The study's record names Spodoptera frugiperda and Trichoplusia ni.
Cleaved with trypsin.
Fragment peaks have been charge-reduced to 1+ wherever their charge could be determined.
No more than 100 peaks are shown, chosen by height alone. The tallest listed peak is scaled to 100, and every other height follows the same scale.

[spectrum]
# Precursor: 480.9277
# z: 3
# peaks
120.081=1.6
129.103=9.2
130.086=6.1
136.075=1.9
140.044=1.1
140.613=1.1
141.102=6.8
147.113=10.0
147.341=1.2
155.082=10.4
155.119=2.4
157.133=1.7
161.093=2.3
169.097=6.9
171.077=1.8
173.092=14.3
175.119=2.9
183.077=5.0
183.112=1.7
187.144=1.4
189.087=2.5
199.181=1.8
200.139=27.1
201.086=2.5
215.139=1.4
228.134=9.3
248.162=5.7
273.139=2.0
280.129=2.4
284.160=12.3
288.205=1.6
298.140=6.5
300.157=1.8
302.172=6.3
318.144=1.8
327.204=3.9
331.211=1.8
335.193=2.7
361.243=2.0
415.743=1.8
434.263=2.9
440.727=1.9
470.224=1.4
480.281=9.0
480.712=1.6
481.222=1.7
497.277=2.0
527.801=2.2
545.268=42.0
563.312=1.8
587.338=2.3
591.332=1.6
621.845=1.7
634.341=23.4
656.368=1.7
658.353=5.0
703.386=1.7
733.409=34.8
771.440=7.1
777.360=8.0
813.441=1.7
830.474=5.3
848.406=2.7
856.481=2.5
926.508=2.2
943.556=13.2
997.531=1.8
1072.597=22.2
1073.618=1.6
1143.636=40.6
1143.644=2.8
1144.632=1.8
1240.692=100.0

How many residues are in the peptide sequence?
The peptide has 13 residues.

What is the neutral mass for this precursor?
1439.761 Da, where the mass equals 3 times (m/z − 1.00728).

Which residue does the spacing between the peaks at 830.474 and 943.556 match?
The difference is 113.082, which corresponds to leucine or isoleucine (L/I), residue mass 113.084.

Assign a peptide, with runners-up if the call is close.
EAPAEISRPELTK, 0.99

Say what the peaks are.
1240.692 -> y11, 1143.636 -> y10, 1072.597 -> y9, 173.092 -> a2, 943.556 -> y8, 147.113 -> y1, 129.103 -> y1-H2O, 169.097 -> internal AP, 141.102 -> internal AP-CO, 298.140 -> b3, 130.086 -> y1-NH3, 248.162 -> y2, 830.474 -> y7, 183.077 -> b2-H2O, 201.086 -> b2, 280.129 -> b3-H2O, 587.338 -> y5, 527.801 -> y9-H2O++, 361.243 -> y3, 563.312 -> y10-H2O++, 415.743 -> y7++, 1144.632 -> y10 M+1, 813.441 -> y7-NH3, 656.368 -> y12++, 187.144 -> internal LT-CO, 215.139 -> internal LT

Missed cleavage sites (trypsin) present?
None present.

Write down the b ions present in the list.
b2 and b3.